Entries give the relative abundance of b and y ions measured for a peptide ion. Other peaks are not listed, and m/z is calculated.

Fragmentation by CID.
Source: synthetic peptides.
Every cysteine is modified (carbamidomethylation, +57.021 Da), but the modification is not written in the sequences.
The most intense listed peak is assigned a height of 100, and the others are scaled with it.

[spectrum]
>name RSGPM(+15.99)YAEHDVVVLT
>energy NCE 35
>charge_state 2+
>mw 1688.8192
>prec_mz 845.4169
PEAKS
729.346 [100] "b13²⁺"
785.888 [70] "b14²⁺"
679.812 [45] "b12²⁺"
630.277 [27] "b11²⁺"
580.743 [12] "b10²⁺"
908.393 [2] "b8"
1259.547 [2] "b11"
1160.479 [2] "b10"
1045.452 [2] "b9"
1358.616 [2] "b12"
708.313 [1] "b6"
779.350 [1] "b7"
782.441 [1] "y7"
523.230 [1] "b9²⁺"
911.483 [1] "y8"
1457.684 [1] "b13"
431.286 [1] "y4"
545.250 [1] "b5"
1145.584 [1] "y10"
530.355 [1] "y5"
982.520 [1] "y9"
1446.693 [1] "y13"
398.215 [1] "b4"
645.382 [1] "y6"
244.140 [1] "b2"
767.366 [1] "y14²⁺"
332.218 [1] "y3"
723.850 [1] "y13²⁺"
695.340 [1] "y12²⁺"
491.764 [1] "y9²⁺"
573.295 [1] "y10²⁺"
1389.672 [1] "y12"
646.813 [1] "y11²⁺"
301.162 [1] "b3"
456.245 [1] "y8²⁺"
1533.725 [1] "y14"

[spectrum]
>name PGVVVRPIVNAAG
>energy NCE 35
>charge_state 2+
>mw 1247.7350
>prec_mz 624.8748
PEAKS
551.840 [100] "b11²⁺"
587.359 [99] "b12²⁺"
516.322 [25] "b10²⁺"
917.593 [18] "b9"
608.388 [15] "b6"
896.531 [9] "y9"
818.525 [9] "b8"
797.463 [9] "y8"
641.362 [7] "y7"
995.600 [6] "y10"
452.287 [6] "b5"
459.300 [5] "b9²⁺"
254.150 [5] "b3"
353.218 [5] "b4"
353.224 [5] "b7²⁺"
1031.636 [4] "b10"
431.225 [2] "y5"
1102.673 [2] "b11"
332.156 [2] "y4"
1094.668 [1] "y11"
1151.690 [1] "y12"
218.114 [1] "y3"
409.766 [1] "b8²⁺"
547.838 [1] "y11²⁺"
498.303 [1] "y10²⁺"
705.441 [1] "b7"
399.235 [1] "y8²⁺"

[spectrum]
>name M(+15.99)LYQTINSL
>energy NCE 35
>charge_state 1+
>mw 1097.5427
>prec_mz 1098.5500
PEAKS
766.380 [100] "b6"
967.455 [96] "b8"
880.423 [53] "b7"
653.296 [38] "b5"
552.249 [30] "b4"
838.430 [29] "y7"
675.367 [24] "y6"
424.190 [23] "b3"
547.309 [7] "y5"
446.261 [2] "y4"
951.515 [1] "y8"
333.177 [1] "y3"

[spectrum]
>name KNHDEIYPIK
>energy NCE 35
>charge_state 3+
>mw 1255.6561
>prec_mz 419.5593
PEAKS
520.313 [100] "y4"
357.250 [84] "y3"
499.241 [50] "b8²⁺"
633.397 [46] "y5"
369.182 [45] "b6²⁺"
450.714 [37] "b7²⁺"
762.440 [30] "y6"
564.788 [29] "y9²⁺"
248.119 [29] "b4²⁺"
312.640 [23] "b5²⁺"
555.783 [21] "b9²⁺"
147.113 [18] "y1"
260.660 [18] "y4²⁺"
495.231 [13] "b4"
380.204 [12] "b3"
624.274 [10] "b5"
737.358 [7] "b6"
317.202 [6] "y5²⁺"
439.237 [6] "y7²⁺"
900.421 [6] "b7"
179.128 [4] "y3²⁺"
507.766 [4] "y8²⁺"
877.467 [3] "y7"
243.145 [2] "b2"
190.606 [2] "b3²⁺"
997.474 [1] "b8"
1014.525 [1] "y8"

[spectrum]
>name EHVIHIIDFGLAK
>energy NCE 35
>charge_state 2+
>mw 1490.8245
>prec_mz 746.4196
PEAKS
535.324 [100] "y5"
1013.578 [82] "y9"
957.515 [54] "b8"
1126.662 [48] "y10"
366.177 [40] "b3"
876.519 [38] "y8"
763.435 [32] "y7"
729.404 [28] "b6"
1225.730 [23] "y11"
681.898 [18] "y12²⁺"
650.351 [17] "y6"
267.109 [16] "b2"
616.320 [15] "b5"
479.261 [14] "b4"
613.369 [12] "y11²⁺"
673.367 [10] "b12²⁺"
581.306 [10] "b10²⁺"
842.488 [9] "b7"
1345.726 [7] "b12"
388.255 [6] "y4"
1274.689 [5] "b11"
507.293 [5] "y9²⁺"
1104.584 [5] "b9"
637.848 [4] "b11²⁺"
1161.605 [4] "b10"
331.234 [2] "y3"
563.835 [2] "y10²⁺"
218.150 [2] "y2"
325.679 [1] "y6²⁺"
382.221 [1] "y7²⁺"
1362.789 [1] "y12"

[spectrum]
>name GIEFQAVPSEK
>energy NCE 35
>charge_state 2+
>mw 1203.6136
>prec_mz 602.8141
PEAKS
460.240 [100] "y4"
745.388 [77] "b7"
559.309 [18] "y5"
630.346 [17] "y6"
905.473 [13] "y8"
646.320 [12] "b6"
575.282 [11] "b5"
758.404 [10] "y7"
517.761 [7] "y9²⁺"
1034.515 [5] "y9"
447.224 [4] "b4"
842.441 [3] "b8"
363.187 [3] "y3"
300.155 [3] "b3"
1058.515 [3] "b10"
453.240 [1] "y8²⁺"
276.155 [1] "y2"
929.473 [1] "b9"
171.113 [1] "b2"
379.706 [1] "y7²⁺"
280.158 [1] "y5²⁺"

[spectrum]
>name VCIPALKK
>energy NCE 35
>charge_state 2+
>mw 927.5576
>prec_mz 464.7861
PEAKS
556.382 [100] "y5"
669.466 [78] "y6"
260.106 [56] "b2"
415.252 [22] "y7²⁺"
373.190 [19] "b3"
829.496 [9] "y7"
654.364 [7] "b6"
147.113 [3] "y1"
275.208 [2] "y2"
782.459 [2] "b7"
541.280 [2] "b5"
388.292 [2] "y3"
459.329 [2] "y4"
470.243 [1] "b4"
278.694 [1] "y5²⁺"
391.733 [1] "b7²⁺"
335.237 [1] "y6²⁺"

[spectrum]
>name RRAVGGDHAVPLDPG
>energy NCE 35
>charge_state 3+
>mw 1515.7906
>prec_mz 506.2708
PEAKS
672.860 [100] "b13²⁺"
498.256 [19] "y5"
173.092 [18] "y2"
460.727 [13] "y9²⁺"
460.744 [13] "b9²⁺"
615.347 [12] "b12²⁺"
356.696 [7] "b7²⁺"
288.119 [5] "y3"
712.385 [5] "b7"
425.226 [4] "b8²⁺"
510.278 [3] "b10²⁺"
489.238 [2] "y10²⁺"
597.324 [1] "y6"
597.358 [1] "b6"
403.214 [1] "y8²⁺"
483.315 [1] "b4"
558.805 [1] "b11²⁺"
668.361 [1] "y7"
384.247 [1] "b3"
401.203 [1] "y4"
567.283 [1] "y12²⁺"
602.801 [1] "y13²⁺"
805.420 [1] "y8"
242.161 [1] "b4²⁺"
313.210 [1] "b2"
540.336 [1] "b5"
299.183 [1] "b6²⁺"
721.387 [1] "b14²⁺"
920.447 [1] "y9"
920.481 [1] "b9"
849.444 [1] "b8"
157.108 [1] "b2²⁺"
977.469 [1] "y10"
1019.549 [1] "b10"

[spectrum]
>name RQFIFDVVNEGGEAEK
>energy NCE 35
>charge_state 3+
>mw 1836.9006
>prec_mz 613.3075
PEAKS
503.279 [100] "b8²⁺"
833.364 [81] "y8"
590.278 [79] "y6"
453.745 [77] "b7²⁺"
846.405 [65] "b15²⁺"
624.822 [56] "b10²⁺"
906.483 [49] "b7"
746.365 [34] "b13²⁺"
417.185 [31] "y8²⁺"
719.321 [26] "y7"
560.301 [25] "b9²⁺"
1005.552 [25] "b8"
653.333 [24] "b11²⁺"
807.415 [22] "b6"
533.257 [21] "y5"
347.193 [17] "y3"
466.720 [17] "y9²⁺"
932.432 [15] "y9"
545.319 [15] "b4"
681.844 [11] "b12²⁺"
276.155 [9] "y2"
516.254 [7] "y10²⁺"
692.388 [7] "b5"
647.302 [6] "y12²⁺"
404.211 [5] "b6²⁺"
476.235 [5] "y4"
841.407 [4] "y15²⁺"
703.844 [3] "y13²⁺"
777.378 [3] "y14²⁺"
432.235 [3] "b3"
285.167 [3] "b2"
346.698 [2] "b5²⁺"
360.164 [2] "y7²⁺"
295.643 [2] "y6²⁺"
1031.500 [2] "y10"
1119.595 [1] "b9"
1146.527 [1] "y11"
273.163 [1] "b4²⁺"
1293.596 [1] "y12"

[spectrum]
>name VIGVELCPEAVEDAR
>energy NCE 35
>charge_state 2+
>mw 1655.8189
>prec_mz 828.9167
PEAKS
886.427 [100] "y8"
1046.457 [68] "y9"
1288.584 [36] "y11"
771.407 [34] "b7"
1159.541 [33] "y10"
611.376 [17] "b6"
498.292 [15] "b5"
490.226 [10] "y4"
722.840 [8] "y13²⁺"
589.294 [8] "y5"
1167.608 [7] "b11"
660.331 [6] "y6"
1444.674 [6] "y13"
369.250 [5] "b4"
1068.539 [4] "b10"
1411.677 [4] "b13"
270.181 [4] "b3"
694.330 [3] "y12²⁺"
246.156 [3] "y2"
997.502 [3] "b9"
1296.650 [3] "b12"
361.183 [2] "y3"
789.374 [2] "y7"
1482.714 [2] "b14"
580.274 [1] "y10²⁺"
644.796 [1] "y11²⁺"
523.732 [1] "y9²⁺"
868.460 [1] "b8"
1387.652 [1] "y12"
395.190 [1] "y7²⁺"
443.717 [1] "y8²⁺"

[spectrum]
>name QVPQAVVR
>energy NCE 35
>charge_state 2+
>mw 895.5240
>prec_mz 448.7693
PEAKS
335.206 [100] "y6²⁺"
669.404 [81] "y6"
228.134 [27] "b2"
274.187 [24] "y2"
175.119 [8] "y1"
373.256 [6] "y3"
444.293 [4] "y4"
572.352 [2] "y5"
722.420 [2] "b7"
384.740 [1] "y7²⁺"
623.351 [1] "b6"
524.283 [1] "b5"
325.187 [1] "b3"
768.473 [1] "y7"

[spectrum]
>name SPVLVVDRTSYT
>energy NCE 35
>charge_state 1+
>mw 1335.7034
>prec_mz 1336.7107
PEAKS
627.310 [100] "y5"
1217.652 [68] "b11"
1152.626 [41] "y10"
866.509 [21] "b8"
1053.557 [11] "y9"
1054.589 [10] "b10"
496.313 [9] "b5"
967.557 [6] "b9"
595.381 [5] "b6"
742.337 [5] "y6"
710.408 [5] "b7"
940.473 [4] "y8"
1249.679 [4] "y11"
397.245 [4] "b4"
841.405 [3] "y7"
471.209 [1] "y4"

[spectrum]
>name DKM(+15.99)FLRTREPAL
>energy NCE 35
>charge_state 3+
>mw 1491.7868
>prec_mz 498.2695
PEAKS
454.737 [100] "b7²⁺"
625.340 [97] "y10²⁺"
681.353 [45] "b11²⁺"
551.822 [39] "y9²⁺"
597.308 [13] "b9²⁺"
421.746 [12] "y7²⁺"
478.288 [11] "y8²⁺"
203.139 [10] "y2"
538.233 [8] "b4"
326.162 [8] "b5²⁺"
244.129 [8] "b2"
300.192 [7] "y3"
689.387 [5] "y11²⁺"
404.213 [5] "b6²⁺"
686.383 [5] "y6"
585.336 [4] "y5"
651.317 [3] "b5"
645.835 [3] "b10²⁺"
391.165 [2] "b3"
429.234 [2] "y4"
532.787 [1] "b8²⁺"
293.171 [1] "y5²⁺"
807.418 [1] "b6"
908.466 [1] "b7"
196.086 [1] "b3²⁺"
955.568 [1] "y8"
842.484 [1] "y7"
132.102 [1] "y1"

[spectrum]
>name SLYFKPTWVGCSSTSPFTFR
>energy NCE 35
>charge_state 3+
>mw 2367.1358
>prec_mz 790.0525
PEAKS
754.388 [100] "y6"
667.356 [91] "y5"
855.436 [44] "y7"
942.468 [28] "y8"
1029.500 [26] "y9"
1122.598 [26] "b9"
673.314 [21] "y12²⁺"
713.845 [18] "b12²⁺"
623.780 [18] "y11²⁺"
865.404 [18] "y15²⁺"
670.329 [17] "b11²⁺"
1023.530 [16] "b8"
1023.985 [16] "b18²⁺"
1179.620 [11] "b10"
595.269 [11] "y10²⁺"
639.350 [10] "b5"
511.255 [10] "b4"
1246.552 [9] "y11"
837.451 [9] "b7"
364.187 [8] "b3"
1189.531 [7] "y10"
423.235 [7] "y3"
512.269 [6] "b8²⁺"
766.354 [5] "y13²⁺"
570.303 [5] "y4"
973.461 [5] "b17²⁺"
322.187 [5] "y2"
807.885 [4] "b14²⁺"
590.313 [4] "b10²⁺"
515.254 [4] "y9²⁺"
561.803 [4] "b9²⁺"
334.182 [3] "y5²⁺"
736.403 [3] "b6"
1426.682 [3] "b12"
1339.650 [3] "b11"
419.229 [1] "b7²⁺"
1614.762 [1] "b14"
1345.620 [1] "y12"
377.698 [1] "y6²⁺"
816.877 [1] "y14²⁺"
1141.059 [1] "y19²⁺"
899.927 [1] "b16²⁺"
368.705 [1] "b6²⁺"
1701.794 [1] "b15"
1513.714 [1] "b13"
320.179 [1] "b5²⁺"